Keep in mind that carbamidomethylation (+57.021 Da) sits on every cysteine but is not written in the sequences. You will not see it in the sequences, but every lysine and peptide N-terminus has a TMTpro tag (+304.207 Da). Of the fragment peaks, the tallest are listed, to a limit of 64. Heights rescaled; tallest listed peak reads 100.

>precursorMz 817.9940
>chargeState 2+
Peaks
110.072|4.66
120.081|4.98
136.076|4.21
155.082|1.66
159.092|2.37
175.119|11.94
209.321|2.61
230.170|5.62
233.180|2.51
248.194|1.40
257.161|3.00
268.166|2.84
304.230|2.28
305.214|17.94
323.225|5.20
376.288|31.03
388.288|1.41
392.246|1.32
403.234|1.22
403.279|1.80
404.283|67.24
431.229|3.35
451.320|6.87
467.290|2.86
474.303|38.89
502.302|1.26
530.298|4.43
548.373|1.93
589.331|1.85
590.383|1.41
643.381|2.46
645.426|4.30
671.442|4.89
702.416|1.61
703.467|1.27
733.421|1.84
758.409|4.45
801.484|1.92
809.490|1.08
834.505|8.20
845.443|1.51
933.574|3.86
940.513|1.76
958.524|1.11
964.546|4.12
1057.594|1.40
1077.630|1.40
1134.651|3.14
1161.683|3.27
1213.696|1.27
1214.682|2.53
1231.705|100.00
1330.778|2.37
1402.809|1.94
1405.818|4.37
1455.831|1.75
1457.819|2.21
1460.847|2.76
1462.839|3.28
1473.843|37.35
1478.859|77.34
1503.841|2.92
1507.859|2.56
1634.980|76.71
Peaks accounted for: 136.076: imm Y; 155.082: int PG; 175.119: y1+; 257.161: y2-NH3+; 268.166: int PGL; 305.214: whole tag; 376.288: a1+; 404.283: b1+; 431.229: int PGLY; 474.303: y4+; 530.298: int PGLYV; 589.331: y5+; 643.381: int PGLYVI; 671.442: b4+; 702.416: y6+; 801.484: y7+; 834.505: b5+; 933.574: b6+; 964.546: y8+; 1077.630: y9+; 1134.651: y10+; 1161.683: b8+; 1213.696: y11-H2O+; 1214.682: y11-NH3+; 1231.705: y11+; 1634.980: p+
Best candidate: VPGLYVIDSIVR (confident, 99%)
Modified residues: only the fixed ones
Chemical formula: C70[13C]7H128N16[15N]2O20
Error: +0.4 ppm
Share of listed intensity explained: 66%
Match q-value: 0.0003
Observed mass: 1633.973 Da

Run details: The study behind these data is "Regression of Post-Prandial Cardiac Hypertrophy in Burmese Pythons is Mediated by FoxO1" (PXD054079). Species sampled: Python bivittatus. Experimental condition: material: heart ventricle tissue; mixed: pooled feeding timepoints (TMT multiplex). The sample was digested using trypsin. Recorded on Q Exactive HF-X. Processing: isotope clusters collapsed and converted to charge 1; other peaks left as measured.